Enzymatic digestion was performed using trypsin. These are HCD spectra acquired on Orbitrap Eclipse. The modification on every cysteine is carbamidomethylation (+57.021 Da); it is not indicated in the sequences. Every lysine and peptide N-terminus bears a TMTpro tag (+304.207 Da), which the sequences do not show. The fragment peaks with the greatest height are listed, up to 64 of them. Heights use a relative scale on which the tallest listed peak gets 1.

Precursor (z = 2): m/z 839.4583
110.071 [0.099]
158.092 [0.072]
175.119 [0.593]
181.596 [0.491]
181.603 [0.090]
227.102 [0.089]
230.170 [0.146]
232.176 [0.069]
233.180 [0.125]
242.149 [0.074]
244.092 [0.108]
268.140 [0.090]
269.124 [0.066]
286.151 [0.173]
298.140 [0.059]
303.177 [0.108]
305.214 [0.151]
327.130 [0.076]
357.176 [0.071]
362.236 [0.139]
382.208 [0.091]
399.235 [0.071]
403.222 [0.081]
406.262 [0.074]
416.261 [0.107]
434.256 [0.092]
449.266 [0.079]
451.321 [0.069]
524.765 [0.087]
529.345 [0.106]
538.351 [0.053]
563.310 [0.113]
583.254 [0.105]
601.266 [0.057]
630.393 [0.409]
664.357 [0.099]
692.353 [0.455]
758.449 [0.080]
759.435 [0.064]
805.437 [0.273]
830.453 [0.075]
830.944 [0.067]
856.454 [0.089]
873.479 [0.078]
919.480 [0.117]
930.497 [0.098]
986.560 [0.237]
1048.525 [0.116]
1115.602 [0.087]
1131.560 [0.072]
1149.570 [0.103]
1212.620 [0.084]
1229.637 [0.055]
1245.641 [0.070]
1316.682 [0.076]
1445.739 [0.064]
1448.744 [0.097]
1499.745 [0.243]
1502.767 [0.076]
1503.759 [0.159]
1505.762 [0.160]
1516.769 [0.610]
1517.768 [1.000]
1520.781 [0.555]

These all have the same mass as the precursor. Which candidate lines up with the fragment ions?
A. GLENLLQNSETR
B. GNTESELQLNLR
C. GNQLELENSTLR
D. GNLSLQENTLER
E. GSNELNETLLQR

E.

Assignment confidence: 99%
Fragment assignments: 175.119 is y(1); 303.177 is y(2); 416.261 is y(3); 529.345 is y(4); 630.393 is y(5); 759.435 is y(6); 873.479 is y(7); 986.560 is y(8); 1115.602 is y(9); 1229.637 is y(10); 1316.682 is y(11); 362.236 is b(1); 449.266 is b(2); 563.310 is b(3); 692.353 is b(4); 805.437 is b(5); 919.480 is b(6); 1048.525 is b(7); 1149.570 is b(8); 158.092 is y(1)-NH3; 286.151 is y(2)-NH3; 399.235 is y(3)-NH3; 856.454 is y(7)-NH3; 1212.620 is y(10)-NH3; 1131.560 is b(8)-H2O; 664.357 is a(4); 830.453 is parent-H2O(2+); 830.944 is parent-NH3(2+); 242.149 is int LQ; 244.092 is int NE; 357.176 is int NEL; 305.214 is tag ion